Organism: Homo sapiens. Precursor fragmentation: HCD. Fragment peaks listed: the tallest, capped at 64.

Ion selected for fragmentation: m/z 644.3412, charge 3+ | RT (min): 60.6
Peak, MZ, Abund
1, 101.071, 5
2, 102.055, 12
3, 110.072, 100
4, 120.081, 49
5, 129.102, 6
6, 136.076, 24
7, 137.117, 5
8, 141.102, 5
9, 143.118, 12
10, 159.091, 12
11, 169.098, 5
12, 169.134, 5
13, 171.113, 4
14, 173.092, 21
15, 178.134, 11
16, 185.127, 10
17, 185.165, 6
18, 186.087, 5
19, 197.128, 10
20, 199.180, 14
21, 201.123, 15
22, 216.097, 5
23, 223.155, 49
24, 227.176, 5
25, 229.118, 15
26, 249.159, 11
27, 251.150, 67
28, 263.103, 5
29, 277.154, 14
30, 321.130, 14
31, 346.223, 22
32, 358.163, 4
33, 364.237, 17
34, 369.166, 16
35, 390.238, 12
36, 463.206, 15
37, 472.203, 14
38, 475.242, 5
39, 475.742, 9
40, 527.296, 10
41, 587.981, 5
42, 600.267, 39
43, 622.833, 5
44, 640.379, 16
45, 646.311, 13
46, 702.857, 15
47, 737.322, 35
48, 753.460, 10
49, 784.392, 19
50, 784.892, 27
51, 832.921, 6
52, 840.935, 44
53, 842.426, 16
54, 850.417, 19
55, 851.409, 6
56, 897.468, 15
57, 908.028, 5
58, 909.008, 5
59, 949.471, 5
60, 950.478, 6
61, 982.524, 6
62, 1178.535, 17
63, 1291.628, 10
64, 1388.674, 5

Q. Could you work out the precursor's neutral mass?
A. It is 1930.002 Da, since (m/z − 1.00728) × 3 gives that value.

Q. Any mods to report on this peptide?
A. Modified: yes (carbamidomethylation on C13).

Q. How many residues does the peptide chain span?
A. 15 residues long.

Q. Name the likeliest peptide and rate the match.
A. HLIYLINDVLHHC[Carbamidomethyl]QR [99%]

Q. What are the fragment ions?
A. [(463.206, "y3"), (600.267, "y4"), (737.322, "y5"), (369.166, "y5++"), (850.417, "y6"), (949.471, "y7"), (475.242, "y7++"), (1178.535, "y9"), (1291.628, "y10"), (646.311, "y10++"), (702.857, "y11++"), (784.392, "y12++"), (840.935, "y13++"), (897.468, "y14++"), (251.150, "b2"), (364.237, "b3"), (527.296, "b4"), (640.379, "b5"), (753.460, "b6"), (982.524, "b8"), (346.223, "b3-H2O"), (223.155, "a2"), (199.180, "internal LI-CO"), (227.176, "internal LI"), (249.159, "internal IY-CO"), (277.154, "internal IY"), (390.238, "internal LIY"), (101.071, "Imm-Q"), (110.072, "Imm-H"), (136.076, "Imm-Y"), (784.892, "y12++ isotope"), (950.478, "y7 isotope")]

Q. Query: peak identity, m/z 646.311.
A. Ion: y10++. m/z: 646.311. Corresponds to the last 10 residues (INDVLHHCQR), charge 2+.

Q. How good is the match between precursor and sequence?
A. The m/z should be 644.3405 in theory, so the error is +1.1 ppm.

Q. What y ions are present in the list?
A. y3, y4, y5, y6, y7, y9, y10, y11, y12, y13 and y14.